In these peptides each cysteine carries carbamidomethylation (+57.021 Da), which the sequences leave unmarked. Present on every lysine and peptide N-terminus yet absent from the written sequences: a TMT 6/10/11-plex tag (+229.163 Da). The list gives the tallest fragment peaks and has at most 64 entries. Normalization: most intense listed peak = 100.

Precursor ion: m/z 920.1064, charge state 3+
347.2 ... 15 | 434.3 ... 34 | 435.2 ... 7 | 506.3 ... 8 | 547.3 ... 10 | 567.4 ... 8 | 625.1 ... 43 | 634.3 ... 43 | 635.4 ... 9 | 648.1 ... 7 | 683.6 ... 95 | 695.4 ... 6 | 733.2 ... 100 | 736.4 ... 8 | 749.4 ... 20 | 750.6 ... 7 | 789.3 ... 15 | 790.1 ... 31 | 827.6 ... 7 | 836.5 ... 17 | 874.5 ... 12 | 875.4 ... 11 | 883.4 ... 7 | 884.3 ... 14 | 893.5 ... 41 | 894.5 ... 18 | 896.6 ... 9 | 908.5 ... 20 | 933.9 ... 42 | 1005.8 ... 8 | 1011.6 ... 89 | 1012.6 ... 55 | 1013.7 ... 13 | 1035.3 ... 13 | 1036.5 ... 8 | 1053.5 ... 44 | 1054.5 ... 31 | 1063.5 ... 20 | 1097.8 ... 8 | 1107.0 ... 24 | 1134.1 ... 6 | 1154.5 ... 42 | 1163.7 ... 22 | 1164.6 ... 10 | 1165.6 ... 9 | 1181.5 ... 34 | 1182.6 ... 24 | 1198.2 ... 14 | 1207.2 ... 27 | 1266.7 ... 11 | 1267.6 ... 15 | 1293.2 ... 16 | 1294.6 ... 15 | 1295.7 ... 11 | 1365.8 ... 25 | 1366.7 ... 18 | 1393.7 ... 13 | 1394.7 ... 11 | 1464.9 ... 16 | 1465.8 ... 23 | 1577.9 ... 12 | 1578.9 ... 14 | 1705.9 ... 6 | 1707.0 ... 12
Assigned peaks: y3 347.2, y4 434.3, y5 547.3, y6 634.3, y7 749.4, y8 836.5, y9 893.5, y10 1053.5, y11 1181.5, y12 1294.6, y12(2+) 648.1, y13 1393.7, y17(2+) 874.5, b4 736.4, b5 883.4, b6 1011.6, b6(2+) 506.3, b9 1266.7, b10 1365.8, b10(2+) 683.6, b11 1464.9, b11(2+) 733.2, b12 1577.9, b12(2+) 789.3, b13 1705.9, b14(2+) 933.9, b16(2+) 1005.8, b17(2+) 1063.5, b18-H2O(2+) 1097.8, y4 13C 435.2, y6 13C 635.4, y9 13C 894.5, b6 13C 1012.6, y10 13C 1054.5, y11 13C 1182.6, y12 13C 1295.7, b10 13C 1366.7, y13 13C 1394.7, b12 13C 1578.9
Peptide candidates: {"VM[+15.9949]EMFQPSAVVLQCGSDSLSGDR": "55%", "VMEM[+15.9949]FQPSAVVLQCGSDSLSGDR": "45%"}
These differ only in where the modification sits.
Protein match: Histone deacetylase 1 (HDAC1, Q13547)
Taxon: Homo sapiens
Measured neutral mass: 2757.297 Da

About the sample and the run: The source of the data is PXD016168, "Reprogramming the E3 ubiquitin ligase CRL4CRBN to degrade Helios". The sample was obtained from Homo sapiens. Conditions of this sample: run type: fraction series; strain: Jurkat; material: cells; health: T-cell acute lymphoblastic leukemia cell line; time: 4 hours; tmt channels: vehicle (DMSO) x3, ALV1 1 µM, ALV2 1 µM; fraction: 12. The peptides come from proteins digested with trypsin. For these measurements the instrument was Orbitrap Fusion Lumos and fragmentation was done by CID. Expect fragment mass errors of up to 0.5 m/z.